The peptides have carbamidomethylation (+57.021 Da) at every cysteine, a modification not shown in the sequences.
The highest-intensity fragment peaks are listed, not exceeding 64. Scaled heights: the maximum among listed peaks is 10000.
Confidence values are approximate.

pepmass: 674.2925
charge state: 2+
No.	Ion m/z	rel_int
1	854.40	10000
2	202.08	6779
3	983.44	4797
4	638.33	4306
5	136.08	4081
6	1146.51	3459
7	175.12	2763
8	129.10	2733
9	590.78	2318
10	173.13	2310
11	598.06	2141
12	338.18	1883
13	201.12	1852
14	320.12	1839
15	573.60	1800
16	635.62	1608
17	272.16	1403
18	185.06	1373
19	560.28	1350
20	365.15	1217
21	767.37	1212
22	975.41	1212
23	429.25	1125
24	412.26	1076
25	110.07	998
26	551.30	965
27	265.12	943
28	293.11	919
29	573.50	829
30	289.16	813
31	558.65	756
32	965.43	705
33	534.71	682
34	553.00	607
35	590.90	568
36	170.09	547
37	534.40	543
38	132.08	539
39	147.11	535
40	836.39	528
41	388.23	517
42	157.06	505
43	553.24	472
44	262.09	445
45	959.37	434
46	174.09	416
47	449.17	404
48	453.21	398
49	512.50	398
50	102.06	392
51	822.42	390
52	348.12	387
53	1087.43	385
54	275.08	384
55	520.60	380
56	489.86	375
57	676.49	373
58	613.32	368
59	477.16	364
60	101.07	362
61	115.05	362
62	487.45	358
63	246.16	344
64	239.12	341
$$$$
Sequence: SNYESESYVNR
ID confidence: firm, 99%
Modified residues: none; Bonds covered: 9 of 10; From protein: Acetyl-CoA carboxylase, putative (Tb08.10K10.720, Q57YR7); Location: 578-588; Observed mass: 1346.570 Da; Termini: one end was not made by the enzyme
Peak annotations:
854.40	y7
202.08	b2
983.44	y8
638.33	y5
136.08	immonium Y
1146.51	y9
175.12	y1
185.06	b2-NH3
365.15	b3
767.37	y6
551.30	y4
265.12	int YE-CO
293.11	int YE
289.16	y2
836.39	y7-H2O
388.23	y3
174.09	a2
102.06	immonium E
348.12	b3-NH3
477.16	b4-NH3

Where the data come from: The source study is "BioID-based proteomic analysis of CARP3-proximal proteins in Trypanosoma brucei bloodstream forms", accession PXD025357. The sample material stems from Trypanosoma brucei. Recorded for this sample: material: cells; time: bloodstream form. Protein digestion was performed with trypsin. Measurements were performed with Q Exactive as the instrument. These are deconvoluted peaks, so an ion of higher charge, the precursor included, can appear at its 1+ m/z.